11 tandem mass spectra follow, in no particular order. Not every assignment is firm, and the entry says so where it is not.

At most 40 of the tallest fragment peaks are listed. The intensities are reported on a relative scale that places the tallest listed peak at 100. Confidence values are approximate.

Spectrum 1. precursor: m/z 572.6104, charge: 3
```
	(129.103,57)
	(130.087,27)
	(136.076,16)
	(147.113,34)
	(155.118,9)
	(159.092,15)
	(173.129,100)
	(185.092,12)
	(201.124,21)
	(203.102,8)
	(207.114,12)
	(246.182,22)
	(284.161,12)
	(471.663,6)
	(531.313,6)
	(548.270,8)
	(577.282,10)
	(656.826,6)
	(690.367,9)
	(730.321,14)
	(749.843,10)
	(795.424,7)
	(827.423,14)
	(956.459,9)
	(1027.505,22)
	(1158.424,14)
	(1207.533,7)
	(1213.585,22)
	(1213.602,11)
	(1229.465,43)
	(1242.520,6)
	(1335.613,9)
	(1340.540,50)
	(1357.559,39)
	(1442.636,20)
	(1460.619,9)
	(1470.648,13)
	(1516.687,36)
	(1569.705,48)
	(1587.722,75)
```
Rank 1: KAYEEANDLLGDIVK with a calcium ion in place of two protons (+37.947 Da) (unlocalised), 90%
Protein: Pyruvate carboxylase (SMACR_05967, A0A8S8ZUM7); Precursor neutral mass: 1714.809 Da
Ion assignments:
```
	(129.103,57) <y1-H2O>
	(130.087,27) <y1-NH3>
	(136.076,16) <imm Y>
	(147.113,34) <y1>
	(155.118,9) <none>
	(159.092,15) <none>
	(173.129,100) <none>
	(185.092,12) <none>
	(201.124,21) <none>
	(203.102,8) <none>
	(207.114,12) <none>
	(246.182,22) <y2>
	(284.161,12) <none>
	(471.663,6) <b8-NH3^2>
	(531.313,6) <y5>
	(548.270,8) <y10^2>
	(577.282,10) <none>
	(656.826,6) <none>
	(690.367,9) <none>
	(730.321,14) <none>
	(749.843,10) <y13-H2O^2>
	(795.424,7) <none>
	(827.423,14) <none>
	(956.459,9) <none>
	(1027.505,22) <none>
	(1158.424,14) <none>
	(1207.533,7) <none>
	(1213.585,22) <none>
	(1213.602,11) <none>
	(1229.465,43) <none>
	(1242.520,6) <b11>
	(1335.613,9) <y12-H2O>
	(1340.540,50) <b12-NH3>
	(1357.559,39) <b12>
	(1442.636,20) <none>
	(1460.619,9) <none>
	(1470.648,13) <b13>
	(1516.687,36) <y13>
	(1569.705,48) <b14>
	(1587.722,75) <y14>
```

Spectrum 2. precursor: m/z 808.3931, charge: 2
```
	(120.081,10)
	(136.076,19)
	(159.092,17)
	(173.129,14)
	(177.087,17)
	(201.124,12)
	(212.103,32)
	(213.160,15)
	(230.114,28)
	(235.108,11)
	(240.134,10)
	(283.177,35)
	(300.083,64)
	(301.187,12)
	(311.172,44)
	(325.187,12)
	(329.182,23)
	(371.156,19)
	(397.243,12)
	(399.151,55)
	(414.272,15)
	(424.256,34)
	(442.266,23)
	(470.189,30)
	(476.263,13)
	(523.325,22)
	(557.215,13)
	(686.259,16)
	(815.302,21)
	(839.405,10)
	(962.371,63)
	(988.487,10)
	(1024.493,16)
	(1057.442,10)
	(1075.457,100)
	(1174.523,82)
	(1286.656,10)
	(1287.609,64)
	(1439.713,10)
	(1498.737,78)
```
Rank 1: AGTVLVLFEETQESA, carrying a sodium ion in place of a proton (+21.982 Da) at an undetermined site, 90%
Protein: Uncharacterized protein (SMACR_01282, A0A8S8ZXI4); Precursor neutral mass: 1614.772 Da
Ion assignments:
```
	(120.081,10) <imm F>
	(136.076,19) <none>
	(159.092,17) <none>
	(173.129,14) <int TV-CO>
	(177.087,17) <y2>
	(201.124,12) <int TV>
	(212.103,32) <b3-H2O>
	(213.160,15) <int VL>
	(230.114,28) <b3>
	(235.108,11) <none>
	(240.134,10) <none>
	(283.177,35) <none>
	(300.083,64) <none>
	(301.187,12) <a4>
	(311.172,44) <b4-H2O>
	(325.187,12) <none>
	(329.182,23) <b4>
	(371.156,19) <none>
	(397.243,12) <none>
	(399.151,55) <none>
	(414.272,15) <a5>
	(424.256,34) <b5-H2O>
	(442.266,23) <b5>
	(470.189,30) <none>
	(476.263,13) <none>
	(523.325,22) <b6-H2O>
	(557.215,13) <none>
	(686.259,16) <y6>
	(815.302,21) <y7>
	(839.405,10) <none>
	(962.371,63) <y8>
	(988.487,10) <none>
	(1024.493,16) <none>
	(1057.442,10) <y9-H2O>
	(1075.457,100) <y9>
	(1174.523,82) <y10>
	(1286.656,10) <none>
	(1287.609,64) <y11>
	(1439.713,10) <b13>
	(1498.737,78) <none>
```

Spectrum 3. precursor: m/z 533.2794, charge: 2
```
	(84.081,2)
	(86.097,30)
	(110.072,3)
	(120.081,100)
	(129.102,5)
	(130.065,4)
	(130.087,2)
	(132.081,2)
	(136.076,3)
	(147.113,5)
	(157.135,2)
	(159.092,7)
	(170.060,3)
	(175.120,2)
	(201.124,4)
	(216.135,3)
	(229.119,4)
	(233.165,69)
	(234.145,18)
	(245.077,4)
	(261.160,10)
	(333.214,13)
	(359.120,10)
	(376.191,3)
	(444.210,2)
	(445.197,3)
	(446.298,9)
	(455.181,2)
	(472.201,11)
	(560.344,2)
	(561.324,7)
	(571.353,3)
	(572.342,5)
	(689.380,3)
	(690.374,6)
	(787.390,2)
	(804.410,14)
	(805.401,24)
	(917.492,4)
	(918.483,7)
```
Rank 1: FLDEN(deam)LVSK, 90%
Mods: deamidation on N5; Elemental formula: C48H76N10O17; Protein: Biotin carboxylase (SMACR_09567, A0A8S8ZG96); Precursor neutral mass: 1064.544 Da
Ion assignments:
```
	(84.081,2) <imm K-NH3>
	(86.097,30) <imm L/I>
	(110.072,3) <none>
	(120.081,100) <imm F>
	(129.102,5) <y1-H2O>
	(130.065,4) <none>
	(130.087,2) <y1-NH3>
	(132.081,2) <none>
	(136.076,3) <none>
	(147.113,5) <y1>
	(157.135,2) <none>
	(159.092,7) <none>
	(170.060,3) <none>
	(175.120,2) <none>
	(201.124,4) <int LD-CO>
	(216.135,3) <y2-H2O>
	(229.119,4) <int LD>
	(233.165,69) <a2>
	(234.145,18) <y2>
	(245.077,4) <int DE>
	(261.160,10) <b2>
	(333.214,13) <y3>
	(359.120,10) <none>
	(376.191,3) <b3>
	(444.210,2) <none>
	(445.197,3) <none>
	(446.298,9) <y4>
	(455.181,2) <none>
	(472.201,11) <none>
	(560.344,2) <none>
	(561.324,7) <y5>
	(571.353,3) <none>
	(572.342,5) <none>
	(689.380,3) <none>
	(690.374,6) <y6>
	(787.390,2) <y7-H2O>
	(804.410,14) <none>
	(805.401,24) <y7>
	(917.492,4) <none>
	(918.483,7) <y8>
```

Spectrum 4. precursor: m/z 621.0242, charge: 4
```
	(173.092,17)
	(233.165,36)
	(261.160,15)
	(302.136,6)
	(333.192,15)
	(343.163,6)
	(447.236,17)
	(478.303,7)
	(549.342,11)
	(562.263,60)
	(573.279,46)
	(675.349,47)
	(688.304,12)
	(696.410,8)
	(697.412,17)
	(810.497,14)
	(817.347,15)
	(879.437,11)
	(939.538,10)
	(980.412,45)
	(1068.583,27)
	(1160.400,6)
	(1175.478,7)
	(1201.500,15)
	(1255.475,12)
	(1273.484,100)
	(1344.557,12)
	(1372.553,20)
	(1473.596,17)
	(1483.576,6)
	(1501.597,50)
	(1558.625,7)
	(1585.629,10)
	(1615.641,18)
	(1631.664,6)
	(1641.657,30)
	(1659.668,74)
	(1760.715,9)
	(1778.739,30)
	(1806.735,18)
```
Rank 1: LC(cam)NSQAFIEGDVETGFIDNWK plus a calcium ion in place of two protons (+37.947 Da), site not determined, 40%
Precursor neutral mass: 2480.068 Da
Ion assignments:
```
	(173.092,17) <none>
	(233.165,36) <int FI-CO>
	(261.160,15) <int FI>
	(302.136,6) <none>
	(333.192,15) <y2>
	(343.163,6) <int IDN>
	(447.236,17) <y3>
	(478.303,7) <none>
	(549.342,11) <none>
	(562.263,60) <y4>
	(573.279,46) <none>
	(675.349,47) <y5>
	(688.304,12) <none>
	(696.410,8) <none>
	(697.412,17) <none>
	(810.497,14) <none>
	(817.347,15) <none>
	(879.437,11) <y7>
	(939.538,10) <none>
	(980.412,45) <none>
	(1068.583,27) <none>
	(1160.400,6) <none>
	(1175.478,7) <none>
	(1201.500,15) <none>
	(1255.475,12) <b11-H2O>
	(1273.484,100) <b11>
	(1344.557,12) <a12>
	(1372.553,20) <b12>
	(1473.596,17) <a13>
	(1483.576,6) <b13-H2O>
	(1501.597,50) <b13>
	(1558.625,7) <none>
	(1585.629,10) <b14-NH3>
	(1615.641,18) <none>
	(1631.664,6) <a15>
	(1641.657,30) <b15-H2O>
	(1659.668,74) <b15>
	(1760.715,9) <none>
	(1778.739,30) <a16>
	(1806.735,18) <b16>
```

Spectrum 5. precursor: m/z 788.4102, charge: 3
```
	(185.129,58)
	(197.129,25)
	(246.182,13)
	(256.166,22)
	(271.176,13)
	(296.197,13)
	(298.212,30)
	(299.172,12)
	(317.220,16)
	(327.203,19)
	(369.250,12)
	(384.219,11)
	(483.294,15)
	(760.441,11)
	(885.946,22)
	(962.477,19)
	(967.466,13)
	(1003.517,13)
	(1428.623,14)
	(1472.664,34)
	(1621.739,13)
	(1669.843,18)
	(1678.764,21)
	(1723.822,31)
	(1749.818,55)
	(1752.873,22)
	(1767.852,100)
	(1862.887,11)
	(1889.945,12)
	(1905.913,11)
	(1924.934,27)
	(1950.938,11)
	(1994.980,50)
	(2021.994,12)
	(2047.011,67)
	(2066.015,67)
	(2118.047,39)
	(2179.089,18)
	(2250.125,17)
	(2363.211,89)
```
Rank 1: LAIAAGVPVVPGTEGAVETFEAVK with a calcium ion in place of two protons (+37.947 Da) (unlocalised), 40%
Precursor neutral mass: 2362.209 Da
Ion assignments:
```
	(185.129,58) <b2>
	(197.129,25) <int VP>
	(246.182,13) <y2>
	(256.166,22) <int AIA>
	(271.176,13) <none>
	(296.197,13) <int VPV>
	(298.212,30) <b3>
	(299.172,12) <int AAGV>
	(317.220,16) <y3>
	(327.203,19) <int AIAA>
	(369.250,12) <b4>
	(384.219,11) <none>
	(483.294,15) <none>
	(760.441,11) <none>
	(885.946,22) <none>
	(962.477,19) <y19^2>
	(967.466,13) <none>
	(1003.517,13) <none>
	(1428.623,14) <none>
	(1472.664,34) <y14>
	(1621.739,13) <none>
	(1669.843,18) <b18>
	(1678.764,21) <none>
	(1723.822,31) <none>
	(1749.818,55) <none>
	(1752.873,22) <none>
	(1767.852,100) <y17>
	(1862.887,11) <none>
	(1889.945,12) <none>
	(1905.913,11) <none>
	(1924.934,27) <none>
	(1950.938,11) <none>
	(1994.980,50) <y20>
	(2021.994,12) <none>
	(2047.011,67) <b21>
	(2066.015,67) <y21>
	(2118.047,39) <b22>
	(2179.089,18) <y22>
	(2250.125,17) <y23>
	(2363.211,89) <precursor>
```

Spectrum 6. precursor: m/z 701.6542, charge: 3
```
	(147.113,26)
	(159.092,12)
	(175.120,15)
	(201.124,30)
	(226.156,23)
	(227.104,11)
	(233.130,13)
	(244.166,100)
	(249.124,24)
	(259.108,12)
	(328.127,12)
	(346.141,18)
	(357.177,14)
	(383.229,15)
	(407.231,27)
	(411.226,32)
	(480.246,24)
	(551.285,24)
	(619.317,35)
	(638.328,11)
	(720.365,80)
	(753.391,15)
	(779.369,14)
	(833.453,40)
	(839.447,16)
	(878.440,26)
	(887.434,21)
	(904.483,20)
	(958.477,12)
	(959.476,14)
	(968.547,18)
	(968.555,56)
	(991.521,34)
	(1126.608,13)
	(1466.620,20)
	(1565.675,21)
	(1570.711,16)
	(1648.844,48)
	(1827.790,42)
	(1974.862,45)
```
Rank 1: KFGSVTEC(cam)DVASYVMYPK, carrying a sodium ion in place of a proton (+21.982 Da) at an undetermined site, 90%
Protein: Pyruvate carboxylase (SMACR_05967, A0A8S8ZUM7); Precursor neutral mass: 2101.941 Da
Ion assignments:
```
	(147.113,26) <y1>
	(159.092,12) <none>
	(175.120,15) <none>
	(201.124,30) <none>
	(226.156,23) <y2-H2O>
	(227.104,11) <none>
	(233.130,13) <none>
	(244.166,100) <y2>
	(249.124,24) <none>
	(259.108,12) <none>
	(328.127,12) <none>
	(346.141,18) <none>
	(357.177,14) <none>
	(383.229,15) <none>
	(407.231,27) <y3>
	(411.226,32) <none>
	(480.246,24) <none>
	(551.285,24) <none>
	(619.317,35) <none>
	(638.328,11) <none>
	(720.365,80) <none>
	(753.391,15) <none>
	(779.369,14) <none>
	(833.453,40) <none>
	(839.447,16) <none>
	(878.440,26) <none>
	(887.434,21) <y7>
	(904.483,20) <none>
	(958.477,12) <y8>
	(959.476,14) <y8+i>
	(968.547,18) <none>
	(968.555,56) <none>
	(991.521,34) <none>
	(1126.608,13) <none>
	(1466.620,20) <b13>
	(1565.675,21) <none>
	(1570.711,16) <none>
	(1648.844,48) <none>
	(1827.790,42) <y16>
	(1974.862,45) <y17>
```

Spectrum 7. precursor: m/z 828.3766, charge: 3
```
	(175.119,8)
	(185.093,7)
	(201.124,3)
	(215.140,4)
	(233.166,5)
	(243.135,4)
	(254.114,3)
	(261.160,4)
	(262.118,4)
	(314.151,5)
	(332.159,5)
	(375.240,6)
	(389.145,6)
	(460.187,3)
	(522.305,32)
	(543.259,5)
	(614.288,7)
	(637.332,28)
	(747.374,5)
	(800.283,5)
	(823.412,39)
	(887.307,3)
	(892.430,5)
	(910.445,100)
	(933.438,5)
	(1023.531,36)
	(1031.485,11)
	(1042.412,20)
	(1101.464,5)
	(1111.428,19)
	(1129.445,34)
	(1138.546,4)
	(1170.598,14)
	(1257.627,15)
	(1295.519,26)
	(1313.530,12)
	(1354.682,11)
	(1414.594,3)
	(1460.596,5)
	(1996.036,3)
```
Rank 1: IEYHADD(-h2o)TDSPSFLSWDFSLR, 25%; or IEYHAD(-h2o)DTDSPSFLSWDFSLR, 25%; or IEYHADDTD(-h2o)SPSFLSWDFSLR, 25%; or IEYHADDT(-h2o)DSPSFLSWDFSLR, 10%
Protein: Biotin carboxylase (SMACR_09567, A0A8S8ZG96); Precursor neutral mass: 2482.108 Da
Ion assignments for the first candidate:
```
	(175.119,8) <y1>
	(185.093,7) <int SP>
	(201.124,3) <int LS>
	(215.140,4) <a2>
	(233.166,5) <int FL-CO>
	(243.135,4) <b2>
	(254.114,3) <none>
	(261.160,4) <int FL>
	(262.118,4) <none>
	(314.151,5) <int PSF-H2O>
	(332.159,5) <int PSF>
	(375.240,6) <y3>
	(389.145,6) <int SWD>
	(460.187,3) <none>
	(522.305,32) <y4>
	(543.259,5) <b4>
	(614.288,7) <b5>
	(637.332,28) <y5>
	(747.374,5) <none>
	(800.283,5) <none>
	(823.412,39) <y6>
	(887.307,3) <none>
	(892.430,5) <y7-H2O>
	(910.445,100) <y7>
	(933.438,5) <none>
	(1023.531,36) <y8>
	(1031.485,11) <none>
	(1042.412,20) <b9>
	(1101.464,5) <none>
	(1111.428,19) <b10-H2O>
	(1129.445,34) <b10>
	(1138.546,4) <none>
	(1170.598,14) <y9>
	(1257.627,15) <y10>
	(1295.519,26) <b12-H2O>
	(1313.530,12) <b12>
	(1354.682,11) <y11>
	(1414.594,3) <none>
	(1460.596,5) <b13>
	(1996.036,3) <none>
```

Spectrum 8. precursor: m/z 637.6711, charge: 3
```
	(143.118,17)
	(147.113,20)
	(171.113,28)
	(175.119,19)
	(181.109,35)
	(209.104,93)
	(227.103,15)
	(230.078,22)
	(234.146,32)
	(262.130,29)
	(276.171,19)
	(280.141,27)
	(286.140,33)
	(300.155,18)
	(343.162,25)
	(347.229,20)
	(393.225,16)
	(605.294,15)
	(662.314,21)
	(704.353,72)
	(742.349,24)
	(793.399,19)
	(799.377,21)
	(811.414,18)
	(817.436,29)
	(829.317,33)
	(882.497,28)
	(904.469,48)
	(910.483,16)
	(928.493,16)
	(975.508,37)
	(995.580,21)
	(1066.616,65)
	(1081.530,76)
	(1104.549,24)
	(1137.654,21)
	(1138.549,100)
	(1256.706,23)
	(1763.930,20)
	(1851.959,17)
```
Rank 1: FKGDIIVPELH(cam)DASGQK, 10%; or FKGD(cam)IIVPELHDASGQK, 10%; or FKGDIIVPELHD(cam)ASGQK, 5%; or FKGDIIVPE(cam)LHDASGQK, 5%
Precursor neutral mass: 1909.991 Da
Ion assignments for the first candidate:
```
	(143.118,17) <none>
	(147.113,20) <y1>
	(171.113,28) <none>
	(175.119,19) <none>
	(181.109,35) <none>
	(209.104,93) <none>
	(227.103,15) <none>
	(230.078,22) <none>
	(234.146,32) <none>
	(262.130,29) <none>
	(276.171,19) <b2>
	(280.141,27) <none>
	(286.140,33) <none>
	(300.155,18) <none>
	(343.162,25) <none>
	(347.229,20) <none>
	(393.225,16) <none>
	(605.294,15) <y6>
	(662.314,21) <none>
	(704.353,72) <none>
	(742.349,24) <none>
	(793.399,19) <none>
	(799.377,21) <y7>
	(811.414,18) <none>
	(817.436,29) <none>
	(829.317,33) <none>
	(882.497,28) <none>
	(904.469,48) <none>
	(910.483,16) <none>
	(928.493,16) <none>
	(975.508,37) <none>
	(995.580,21) <none>
	(1066.616,65) <none>
	(1081.530,76) <none>
	(1104.549,24) <none>
	(1137.654,21) <none>
	(1138.549,100) <y10>
	(1256.706,23) <none>
	(1763.930,20) <y16>
	(1851.959,17) <none>
```

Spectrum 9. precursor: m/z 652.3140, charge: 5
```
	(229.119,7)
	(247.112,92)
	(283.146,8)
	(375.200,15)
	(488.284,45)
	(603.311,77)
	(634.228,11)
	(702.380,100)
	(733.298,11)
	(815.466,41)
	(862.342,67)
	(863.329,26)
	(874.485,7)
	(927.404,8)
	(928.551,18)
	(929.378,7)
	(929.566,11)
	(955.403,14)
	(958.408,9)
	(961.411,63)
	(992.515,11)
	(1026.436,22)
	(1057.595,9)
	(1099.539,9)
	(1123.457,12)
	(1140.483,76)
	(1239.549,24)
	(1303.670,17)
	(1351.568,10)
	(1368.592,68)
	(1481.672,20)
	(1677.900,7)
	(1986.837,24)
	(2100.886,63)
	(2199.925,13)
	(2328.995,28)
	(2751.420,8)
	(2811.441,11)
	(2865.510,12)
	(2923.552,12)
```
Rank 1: M(ox)ADHYVEVPGGTNNHNYANVELIVDIAER via the M+1 peak, 98%
Mods: oxidation on M1; Elemental formula: C140H214N40O48S; Protein: Biotin carboxylase (SMACR_09567, A0A8S8ZG96); Precursor neutral mass: 3256.534 Da (M+1 peak)
Ion assignments:
```
	(229.119,7) <int VE>
	(247.112,92) <none>
	(283.146,8) <none>
	(375.200,15) <y3>
	(488.284,45) <y4>
	(603.311,77) <y5>
	(634.228,11) <b5>
	(702.380,100) <y6>
	(733.298,11) <b6>
	(815.466,41) <y7>
	(862.342,67) <b7>
	(863.329,26) <none>
	(874.485,7) <none>
	(927.404,8) <none>
	(928.551,18) <y8>
	(929.378,7) <none>
	(929.566,11) <none>
	(955.403,14) <none>
	(958.408,9) <b17^2>
	(961.411,63) <b8>
	(992.515,11) <none>
	(1026.436,22) <none>
	(1057.595,9) <y9>
	(1099.539,9) <none>
	(1123.457,12) <none>
	(1140.483,76) <none>
	(1239.549,24) <none>
	(1303.670,17) <none>
	(1351.568,10) <none>
	(1368.592,68) <none>
	(1481.672,20) <none>
	(1677.900,7) <none>
	(1986.837,24) <b18>
	(2100.886,63) <b19>
	(2199.925,13) <none>
	(2328.995,28) <b21>
	(2751.420,8) <none>
	(2811.441,11) <none>
	(2865.510,12) <none>
	(2923.552,12) <none>
```

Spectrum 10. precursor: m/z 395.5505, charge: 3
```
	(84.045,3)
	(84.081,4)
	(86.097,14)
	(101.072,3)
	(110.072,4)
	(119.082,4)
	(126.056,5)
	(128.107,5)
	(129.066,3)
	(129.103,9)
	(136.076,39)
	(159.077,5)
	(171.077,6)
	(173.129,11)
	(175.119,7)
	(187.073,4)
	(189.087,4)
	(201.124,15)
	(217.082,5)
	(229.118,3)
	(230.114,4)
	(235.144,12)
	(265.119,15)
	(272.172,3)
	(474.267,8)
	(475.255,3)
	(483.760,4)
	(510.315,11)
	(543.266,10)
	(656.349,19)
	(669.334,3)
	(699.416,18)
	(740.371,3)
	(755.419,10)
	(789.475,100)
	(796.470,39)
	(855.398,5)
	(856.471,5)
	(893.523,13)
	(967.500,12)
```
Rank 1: VTQTVLSH(cam)SR, 70%
Precursor neutral mass: 1183.630 Da
Ion assignments:
```
	(84.045,3) <imm Q-NH3>
	(84.081,4) <none>
	(86.097,14) <imm L/I>
	(101.072,3) <imm Q>
	(110.072,4) <imm H>
	(119.082,4) <none>
	(126.056,5) <none>
	(128.107,5) <none>
	(129.066,3) <none>
	(129.103,9) <none>
	(136.076,39) <none>
	(159.077,5) <none>
	(171.077,6) <none>
	(173.129,11) <a2>
	(175.119,7) <y1>
	(187.073,4) <none>
	(189.087,4) <none>
	(201.124,15) <b2>
	(217.082,5) <none>
	(229.118,3) <none>
	(230.114,4) <none>
	(235.144,12) <none>
	(265.119,15) <none>
	(272.172,3) <none>
	(474.267,8) <none>
	(475.255,3) <none>
	(483.760,4) <y8-H2O^2>
	(510.315,11) <none>
	(543.266,10) <y4>
	(656.349,19) <y5>
	(669.334,3) <none>
	(699.416,18) <none>
	(740.371,3) <none>
	(755.419,10) <y6>
	(789.475,100) <none>
	(796.470,39) <none>
	(855.398,5) <none>
	(856.471,5) <y7>
	(893.523,13) <none>
	(967.500,12) <y8-NH3>
```

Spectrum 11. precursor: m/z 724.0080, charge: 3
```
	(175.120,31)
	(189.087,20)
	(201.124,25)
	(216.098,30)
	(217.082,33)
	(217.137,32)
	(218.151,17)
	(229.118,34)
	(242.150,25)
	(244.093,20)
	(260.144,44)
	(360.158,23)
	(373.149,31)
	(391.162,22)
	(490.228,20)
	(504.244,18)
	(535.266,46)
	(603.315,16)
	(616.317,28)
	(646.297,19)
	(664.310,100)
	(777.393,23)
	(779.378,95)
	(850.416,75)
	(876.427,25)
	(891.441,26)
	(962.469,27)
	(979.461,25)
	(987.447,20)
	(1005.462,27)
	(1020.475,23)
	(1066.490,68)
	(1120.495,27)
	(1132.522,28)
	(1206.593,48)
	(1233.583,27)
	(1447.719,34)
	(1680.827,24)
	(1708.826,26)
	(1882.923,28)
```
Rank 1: IDAGFVEGDTVSEAYD(-h2o)GMIAK, 85%
Mods: dehydration on D16; Elemental formula: C95H144N22O34S; Protein: Uncharacterized protein (SMACR_01282, A0A8S8ZXI4); Precursor neutral mass: 2169.002 Da
Ion assignments:
```
	(175.120,31) <none>
	(189.087,20) <none>
	(201.124,25) <a2>
	(216.098,30) <none>
	(217.082,33) <none>
	(217.137,32) <none>
	(218.151,17) <y2>
	(229.118,34) <b2>
	(242.150,25) <none>
	(244.093,20) <int DAG>
	(260.144,44) <none>
	(360.158,23) <none>
	(373.149,31) <none>
	(391.162,22) <int DAGF>
	(490.228,20) <y9^2>
	(504.244,18) <b5>
	(535.266,46) <none>
	(603.315,16) <b6>
	(616.317,28) <y6>
	(646.297,19) <none>
	(664.310,100) <none>
	(777.393,23) <none>
	(779.378,95) <y7>
	(850.416,75) <y8>
	(876.427,25) <none>
	(891.441,26) <none>
	(962.469,27) <none>
	(979.461,25) <y9>
	(987.447,20) <b10-H2O>
	(1005.462,27) <b10>
	(1020.475,23) <none>
	(1066.490,68) <y10>
	(1120.495,27) <none>
	(1132.522,28) <none>
	(1206.593,48) <none>
	(1233.583,27) <none>
	(1447.719,34) <none>
	(1680.827,24) <none>
	(1708.826,26) <none>
	(1882.923,28) <none>
```

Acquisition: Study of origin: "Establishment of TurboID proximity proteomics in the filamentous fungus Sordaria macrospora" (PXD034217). Derived from Sordaria macrospora. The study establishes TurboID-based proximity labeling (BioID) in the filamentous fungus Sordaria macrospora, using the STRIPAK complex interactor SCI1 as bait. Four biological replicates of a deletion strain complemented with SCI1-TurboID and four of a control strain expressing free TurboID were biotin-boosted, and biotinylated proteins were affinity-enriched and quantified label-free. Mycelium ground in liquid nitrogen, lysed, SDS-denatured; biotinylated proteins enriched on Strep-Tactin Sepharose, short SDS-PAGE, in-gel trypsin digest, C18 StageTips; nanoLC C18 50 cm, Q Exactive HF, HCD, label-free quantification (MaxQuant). Digestion protease: trypsin. Measurements were performed with Q Exactive HF as the instrument. Where isotope peaks gave a fragment's charge, it was converted to its singly charged m/z.